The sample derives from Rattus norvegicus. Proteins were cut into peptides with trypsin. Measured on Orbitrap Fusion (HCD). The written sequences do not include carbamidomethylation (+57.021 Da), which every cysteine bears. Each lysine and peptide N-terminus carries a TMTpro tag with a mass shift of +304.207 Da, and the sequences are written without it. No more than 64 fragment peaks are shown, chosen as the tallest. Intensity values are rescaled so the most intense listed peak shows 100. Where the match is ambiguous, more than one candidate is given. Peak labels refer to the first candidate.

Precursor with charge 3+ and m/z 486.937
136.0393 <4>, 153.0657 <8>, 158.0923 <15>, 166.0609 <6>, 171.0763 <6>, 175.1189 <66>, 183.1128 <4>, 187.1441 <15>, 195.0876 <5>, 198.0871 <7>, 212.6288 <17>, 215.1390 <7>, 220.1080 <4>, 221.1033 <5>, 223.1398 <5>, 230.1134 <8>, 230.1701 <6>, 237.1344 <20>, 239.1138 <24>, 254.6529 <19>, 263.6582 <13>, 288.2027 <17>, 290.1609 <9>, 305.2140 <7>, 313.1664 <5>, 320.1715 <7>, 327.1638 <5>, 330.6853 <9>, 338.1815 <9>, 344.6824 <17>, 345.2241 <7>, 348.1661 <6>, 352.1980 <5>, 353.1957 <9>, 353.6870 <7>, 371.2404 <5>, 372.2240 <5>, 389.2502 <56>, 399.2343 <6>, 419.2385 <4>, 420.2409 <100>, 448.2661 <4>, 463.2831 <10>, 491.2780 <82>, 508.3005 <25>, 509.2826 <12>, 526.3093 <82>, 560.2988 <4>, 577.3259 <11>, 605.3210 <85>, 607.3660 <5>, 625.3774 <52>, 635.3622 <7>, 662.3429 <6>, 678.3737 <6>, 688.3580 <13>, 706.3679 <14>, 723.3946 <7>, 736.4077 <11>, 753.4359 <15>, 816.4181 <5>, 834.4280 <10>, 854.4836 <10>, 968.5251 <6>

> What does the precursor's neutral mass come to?
1457.789 Da. Working: subtract the proton mass 1.00728 from the m/z, then multiply by 3.

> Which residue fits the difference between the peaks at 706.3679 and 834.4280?
The two peaks differ by 128.0601; this matches glutamine (Q), residue mass 128.0586.

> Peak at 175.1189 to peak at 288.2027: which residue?
Gap 113.0838: leucine or isoleucine (L/I), residue mass 113.0841.

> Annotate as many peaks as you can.
175.1189 [y1] | 288.2027 [y2] | 389.2502 [y3] | 526.3093 [y4] | 263.6582 [y4(2+)] | 625.3774 [y5] | 753.4359 [y6] | 854.4836 [y7] | 968.5251 [y8] | 420.2409 [b1] | 491.2780 [b2] | 605.3210 [b3] | 706.3679 [b4] | 834.4280 [b5] | 158.0923 [y1-NH3] | 371.2404 [y3-H2O] | 372.2240 [y3-NH3] | 508.3005 [y4-H2O] | 509.2826 [y4-NH3] | 254.6529 [y4-H2O(2+)] | 607.3660 [y5-H2O] | 736.4077 [y6-NH3] | 688.3580 [b4-H2O] | 816.4181 [b5-H2O] | 463.2831 [a2] | 577.3259 [a3] | 678.3737 [a4] | 187.1441 [internal TL-CO] | 215.1390 [internal TL] | 221.1033 [internal HT-H2O] | 230.1134 [internal TQ] | 237.1344 [internal VH] | 239.1138 [internal HT] | 320.1715 [internal VHT-H2O] | 338.1815 [internal VHT] | 352.1980 [internal HTL] | 305.2140 [whole tag]

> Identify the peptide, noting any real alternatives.
DANTQVHTLR
Estimated confidence: 99%